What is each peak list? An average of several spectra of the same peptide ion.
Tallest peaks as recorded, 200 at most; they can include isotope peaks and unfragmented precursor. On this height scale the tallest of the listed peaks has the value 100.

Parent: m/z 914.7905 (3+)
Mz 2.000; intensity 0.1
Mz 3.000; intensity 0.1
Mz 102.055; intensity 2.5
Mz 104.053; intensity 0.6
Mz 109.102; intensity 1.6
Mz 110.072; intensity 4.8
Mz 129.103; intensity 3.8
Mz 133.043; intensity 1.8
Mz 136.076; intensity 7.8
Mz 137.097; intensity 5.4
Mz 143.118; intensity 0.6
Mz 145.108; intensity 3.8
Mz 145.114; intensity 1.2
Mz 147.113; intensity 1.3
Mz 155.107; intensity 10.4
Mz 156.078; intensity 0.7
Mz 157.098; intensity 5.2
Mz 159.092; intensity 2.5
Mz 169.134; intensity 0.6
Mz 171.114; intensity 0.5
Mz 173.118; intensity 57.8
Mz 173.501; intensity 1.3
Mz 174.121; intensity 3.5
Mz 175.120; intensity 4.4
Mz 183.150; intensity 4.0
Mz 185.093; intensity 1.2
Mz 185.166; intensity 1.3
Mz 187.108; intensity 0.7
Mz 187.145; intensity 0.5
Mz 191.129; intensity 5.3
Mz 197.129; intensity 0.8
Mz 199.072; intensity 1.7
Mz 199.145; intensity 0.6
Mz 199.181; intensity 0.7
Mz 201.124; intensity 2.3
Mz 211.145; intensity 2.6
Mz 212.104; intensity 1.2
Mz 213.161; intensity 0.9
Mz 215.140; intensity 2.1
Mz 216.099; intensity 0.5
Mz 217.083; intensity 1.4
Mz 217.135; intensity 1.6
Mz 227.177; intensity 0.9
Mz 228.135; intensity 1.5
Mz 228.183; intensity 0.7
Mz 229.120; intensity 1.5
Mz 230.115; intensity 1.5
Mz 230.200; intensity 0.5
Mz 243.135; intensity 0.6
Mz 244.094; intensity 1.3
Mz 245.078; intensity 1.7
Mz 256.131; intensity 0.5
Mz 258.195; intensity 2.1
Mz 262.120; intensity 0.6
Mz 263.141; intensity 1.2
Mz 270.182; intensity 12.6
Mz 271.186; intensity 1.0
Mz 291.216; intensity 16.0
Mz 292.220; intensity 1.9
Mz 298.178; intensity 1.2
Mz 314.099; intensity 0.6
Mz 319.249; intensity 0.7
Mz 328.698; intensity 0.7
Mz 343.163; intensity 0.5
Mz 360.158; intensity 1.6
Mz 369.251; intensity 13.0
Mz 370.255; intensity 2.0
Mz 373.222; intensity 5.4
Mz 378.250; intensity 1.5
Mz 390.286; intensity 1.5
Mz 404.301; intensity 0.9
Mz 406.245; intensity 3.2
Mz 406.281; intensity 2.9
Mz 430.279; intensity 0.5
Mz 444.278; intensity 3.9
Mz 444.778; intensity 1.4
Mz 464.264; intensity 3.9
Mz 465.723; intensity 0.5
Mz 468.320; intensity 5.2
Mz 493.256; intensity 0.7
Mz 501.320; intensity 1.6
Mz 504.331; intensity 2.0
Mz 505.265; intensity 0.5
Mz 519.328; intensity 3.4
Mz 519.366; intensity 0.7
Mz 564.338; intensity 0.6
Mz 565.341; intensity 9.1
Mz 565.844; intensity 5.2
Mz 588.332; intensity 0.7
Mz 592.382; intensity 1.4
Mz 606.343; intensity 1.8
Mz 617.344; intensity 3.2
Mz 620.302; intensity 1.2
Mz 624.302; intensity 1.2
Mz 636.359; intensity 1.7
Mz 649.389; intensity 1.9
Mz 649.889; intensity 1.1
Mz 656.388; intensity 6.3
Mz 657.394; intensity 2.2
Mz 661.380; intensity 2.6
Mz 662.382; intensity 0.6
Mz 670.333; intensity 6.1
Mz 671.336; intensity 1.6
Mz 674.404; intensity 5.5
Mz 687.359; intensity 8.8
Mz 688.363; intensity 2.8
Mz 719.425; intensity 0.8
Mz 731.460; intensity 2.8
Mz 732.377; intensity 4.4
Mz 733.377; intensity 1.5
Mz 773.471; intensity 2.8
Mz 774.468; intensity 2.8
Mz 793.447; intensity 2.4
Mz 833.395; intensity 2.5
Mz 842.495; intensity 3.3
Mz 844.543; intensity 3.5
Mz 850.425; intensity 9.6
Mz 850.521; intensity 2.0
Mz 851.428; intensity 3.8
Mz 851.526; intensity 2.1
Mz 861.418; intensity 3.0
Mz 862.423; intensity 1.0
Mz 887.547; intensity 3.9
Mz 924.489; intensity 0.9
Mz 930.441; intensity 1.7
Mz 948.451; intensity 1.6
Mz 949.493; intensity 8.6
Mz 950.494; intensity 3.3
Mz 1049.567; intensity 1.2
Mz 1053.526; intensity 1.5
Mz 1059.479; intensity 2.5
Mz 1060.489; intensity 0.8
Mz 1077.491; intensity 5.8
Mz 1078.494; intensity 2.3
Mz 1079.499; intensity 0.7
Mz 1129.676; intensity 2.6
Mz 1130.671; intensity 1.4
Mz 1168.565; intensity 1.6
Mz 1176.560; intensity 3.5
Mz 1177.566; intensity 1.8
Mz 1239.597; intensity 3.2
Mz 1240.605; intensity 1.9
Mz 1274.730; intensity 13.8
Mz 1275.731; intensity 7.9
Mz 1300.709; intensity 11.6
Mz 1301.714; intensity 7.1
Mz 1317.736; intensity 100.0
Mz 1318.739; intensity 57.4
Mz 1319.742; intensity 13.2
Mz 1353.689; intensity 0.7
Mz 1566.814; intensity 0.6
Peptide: (itraq4)-IDMIDESEVLTIADEMHHIDK(itraq4) - near certain
PTMs: an iTRAQ 4-plex tag on the N-terminus and an iTRAQ 4-plex tag on K21
Molecular formula: C112[13C]6H192N28[15N]2O40S2
Monoisotopic mass: 2741.3496 Da
Intensity explained: 16%
Backbone bonds with an ion: 17 of 20
Protein match: Pyridoxal 5'-phosphate synthase subunit Pdx1 (pdx1, C6KT50)
Residues: 100-120
Organism: Plasmodium falciparum
Peak annotations: 291.216 (y1+); 406.245 (y2+); 519.328 (y3+); 656.388 (y4+); 328.698 (y4++); 793.447 (y5+); 924.489 (y6+); 1053.526 (y7+); 1168.565 (y8+); 1239.597 (y9+); 620.302 (y9++); 1566.814 (y12+); 258.195 (b1+); 373.222 (b2+); 617.344 (b4+); 732.377 (b5+); 861.418 (b6+); 948.451 (b7+); 1077.491 (b8+); 1176.560 (b9+); 501.320 (y3-H2O+); 930.441 (b7-H2O+); 1059.479 (b8-H2O+); 230.200 (a1+); 102.055 (immonium E); 104.053 (immonium M); 110.072 (immonium H); 145.108 (whole tag); 292.220 (y1+ M+1); 657.394 (y4+ M+1); 733.377 (b5+ M+1); 862.423 (b6+ M+1); 1060.489 (b8-H2O+ M+1); 1078.494 (b8+ M+1); 1079.499 (b8+ M+2); 1177.566 (b9+ M+1); 1240.605 (y9+ M+1)

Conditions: The sample derives from Plasmodium falciparum. The technique used to fragment the peptides was HCD.